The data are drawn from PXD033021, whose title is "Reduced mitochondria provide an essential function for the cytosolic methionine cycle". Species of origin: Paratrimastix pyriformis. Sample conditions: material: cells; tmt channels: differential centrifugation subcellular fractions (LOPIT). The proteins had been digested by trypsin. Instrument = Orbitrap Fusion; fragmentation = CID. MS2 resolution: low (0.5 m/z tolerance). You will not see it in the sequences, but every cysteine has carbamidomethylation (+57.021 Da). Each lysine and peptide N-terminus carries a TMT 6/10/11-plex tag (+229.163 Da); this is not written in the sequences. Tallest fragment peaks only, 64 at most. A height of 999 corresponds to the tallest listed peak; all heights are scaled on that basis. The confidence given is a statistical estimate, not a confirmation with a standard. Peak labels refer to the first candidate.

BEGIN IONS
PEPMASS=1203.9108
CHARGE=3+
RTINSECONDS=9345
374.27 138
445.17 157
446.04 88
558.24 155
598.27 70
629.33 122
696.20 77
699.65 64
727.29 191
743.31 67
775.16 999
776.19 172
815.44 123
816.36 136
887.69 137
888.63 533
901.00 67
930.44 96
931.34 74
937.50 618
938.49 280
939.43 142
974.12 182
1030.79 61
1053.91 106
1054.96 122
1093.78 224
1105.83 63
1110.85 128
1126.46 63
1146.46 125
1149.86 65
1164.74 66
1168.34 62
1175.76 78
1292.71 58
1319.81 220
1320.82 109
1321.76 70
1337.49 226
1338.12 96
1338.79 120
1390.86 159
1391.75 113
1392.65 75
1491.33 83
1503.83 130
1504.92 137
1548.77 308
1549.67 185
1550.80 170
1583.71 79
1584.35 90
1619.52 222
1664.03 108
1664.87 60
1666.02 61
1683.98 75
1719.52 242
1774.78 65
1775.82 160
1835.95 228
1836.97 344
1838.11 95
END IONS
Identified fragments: 374.27 is y3+, 445.17 is y4+, 558.24 is y5+, 598.27 is b4+, 629.33 is y6+, 727.29 is b5+, 775.16 is y13++, 815.44 is y7+, 930.44 is y8+, 937.50 is b7+, 938.49 is b7+ 13C, 974.12 is y17++, 1053.91 is y18++, 1093.78 is y9+, 1110.85 is y19++, 1146.46 is y20++, 1149.86 is b9+, 1319.81 is b11+, 1320.82 is b11+ 13C, 1337.49 is y24++, 1390.86 is b12+, 1391.75 is b12+ 13C, 1491.33 is b25++, 1503.83 is b13+, 1504.92 is b13+ 13C, 1548.77 is y13+, 1549.67 is y13+ 13C, 1583.71 is b27++, 1664.03 is b14+, 1664.87 is b14+ 13C, 1774.78 is y15+, 1835.95 is b16+
Peptide: AAPEEPLPDGIALCGDPEPGWDYDWALAQAR
Certainty: confident, 99%
Chemical formula: C159[13C]4H238N39[15N]O51S
Precursor mass error: +0.6 ppm
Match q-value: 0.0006
Organism: Paratrimastix pyriformis
Precursor neutral mass: 3608.711 Da
Stretches of unproven order: A1-E4, P6-L7, P8-D9, G10-I11, G15-D16, P17-E18, P19-D22, Q29-R31